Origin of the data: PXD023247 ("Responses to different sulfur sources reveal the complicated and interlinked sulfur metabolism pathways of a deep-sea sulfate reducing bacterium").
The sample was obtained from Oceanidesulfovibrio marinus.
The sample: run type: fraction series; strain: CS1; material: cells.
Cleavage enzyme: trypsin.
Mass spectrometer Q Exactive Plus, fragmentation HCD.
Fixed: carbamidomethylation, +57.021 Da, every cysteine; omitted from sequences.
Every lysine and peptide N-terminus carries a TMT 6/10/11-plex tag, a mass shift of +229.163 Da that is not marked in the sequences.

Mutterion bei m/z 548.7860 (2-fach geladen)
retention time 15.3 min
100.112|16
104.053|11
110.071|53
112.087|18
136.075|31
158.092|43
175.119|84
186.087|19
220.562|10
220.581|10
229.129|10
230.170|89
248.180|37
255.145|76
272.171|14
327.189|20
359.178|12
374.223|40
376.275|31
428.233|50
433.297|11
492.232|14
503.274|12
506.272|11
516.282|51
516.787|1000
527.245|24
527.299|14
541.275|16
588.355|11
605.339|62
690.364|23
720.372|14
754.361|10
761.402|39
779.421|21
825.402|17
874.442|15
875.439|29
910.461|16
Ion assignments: 516.787 = prec-64^2, 230.170 = tag ion, 175.119 = y1, 255.145 = y2-17, 605.339 = y5, 428.233 = b2-64, 158.092 = y1-17, 761.402 = b5-64, 136.075 = imm. Y, 690.364 = b4-64, 112.087 = imm. R-17, 825.402 = b5, 492.232 = b2, 720.372 = y6, 527.299 = b3-64, 272.171 = y2, 104.053 = imm. M, 506.272 = y4, 754.361 = b4
Assignment: M(+15.99)DVYAPR
How sure: very strong, 99%
Molecular formula: C45[13C]4H78N11[15N]O14S
Mass error: -1.0 ppm
Matched intensity: 78%
Backbone bonds with an ion: 6 of 6
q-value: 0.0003
Organism: Oceanidesulfovibrio marinus
Stretches of unproven order: none